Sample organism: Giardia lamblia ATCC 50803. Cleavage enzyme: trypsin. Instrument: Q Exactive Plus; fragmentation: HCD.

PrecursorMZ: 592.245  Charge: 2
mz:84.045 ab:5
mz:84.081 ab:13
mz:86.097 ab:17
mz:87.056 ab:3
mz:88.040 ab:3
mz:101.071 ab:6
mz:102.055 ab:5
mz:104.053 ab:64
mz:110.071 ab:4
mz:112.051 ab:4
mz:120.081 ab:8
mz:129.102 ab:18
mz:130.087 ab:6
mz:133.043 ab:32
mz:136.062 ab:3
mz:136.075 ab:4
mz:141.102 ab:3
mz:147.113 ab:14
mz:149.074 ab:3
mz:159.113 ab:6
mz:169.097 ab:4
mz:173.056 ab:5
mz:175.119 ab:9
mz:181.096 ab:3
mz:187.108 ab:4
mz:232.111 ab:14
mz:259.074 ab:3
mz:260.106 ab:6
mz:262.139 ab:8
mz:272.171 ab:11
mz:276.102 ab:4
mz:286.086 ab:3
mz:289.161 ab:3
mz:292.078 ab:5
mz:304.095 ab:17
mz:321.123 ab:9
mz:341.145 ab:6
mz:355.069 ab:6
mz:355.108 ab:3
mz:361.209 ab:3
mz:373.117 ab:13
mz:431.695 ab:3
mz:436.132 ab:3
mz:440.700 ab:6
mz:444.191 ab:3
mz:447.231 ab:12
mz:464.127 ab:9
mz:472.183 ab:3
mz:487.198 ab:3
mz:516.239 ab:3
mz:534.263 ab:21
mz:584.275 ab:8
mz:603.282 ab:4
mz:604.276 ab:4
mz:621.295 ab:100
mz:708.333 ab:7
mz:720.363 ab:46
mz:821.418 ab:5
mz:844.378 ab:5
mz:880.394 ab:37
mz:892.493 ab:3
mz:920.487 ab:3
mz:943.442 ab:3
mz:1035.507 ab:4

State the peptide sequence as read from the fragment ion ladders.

A neutral mass of 1182.475 Da follows from the precursor at m/z 592.245 with charge 2+.

y ions: C-terminus first, starting mass water plus a proton (19.018):
y1 175.119: +156.101 = R
y2 289.161: +114.042 = N
y4 447.231: +158.070 = a gap, perhaps A + S, or G + T
y5 534.263: +87.032 = S
y6 621.295: +87.032 = S
y7 720.363: +99.068 = V
y8 880.394: +160.031 = C(+57.02)
Difference between MH+ and the last y ion: 303.09 = a gap of unknown composition

b ions, from the N-terminus, starting at a proton (1.007):
b2 173.056: +172.049 = a gap, perhaps D + G
b3 304.095: +131.039 = M
b4 464.127: +160.032 = C(+57.02)

Partial sequence: <gap 172.049>MC[Carbamidomethyl]VSS<gap 158.070>NR.

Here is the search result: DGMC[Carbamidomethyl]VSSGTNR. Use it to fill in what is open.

- DG: calculated 172.048, observed 172.049
- GT: calculated 158.069, observed 158.070
Calculated mass 1182.476 Da; observed 1182.475 Da.

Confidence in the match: 99%
Fragment annotation: 175.12 y1, 289.16 y2, 447.23 y4, 534.26 y5, 621.30 y6, 720.36 y7, 880.39 y8, 440.70 y8++, 173.06 b2, 304.10 b3, 464.13 b4, 603.28 y6-H2O, 431.70 y8-H2O++, 286.09 b3-H2O, 88.04 a1, 276.10 a3, 436.13 a4, 159.11 int(VS-CO), 169.10 int(VS-H2O), 187.11 int(VS), 232.11 int(C[Carbamidomethyl]V-CO), 260.11 int(C[Carbamidomethyl]V), 292.08 int(MC[Carbamidomethyl]), 87.06 immonium N, 104.05 immonium M, 133.04 immonium C(cam)
Likely interfering peptide: RYASTEIVDK, 2+, precursor 591.31. Ions: 147.11 y1, 262.14 y2, 361.21 y3, 708.33 b6, 821.42 b7, 920.49 b8, 1035.51 b9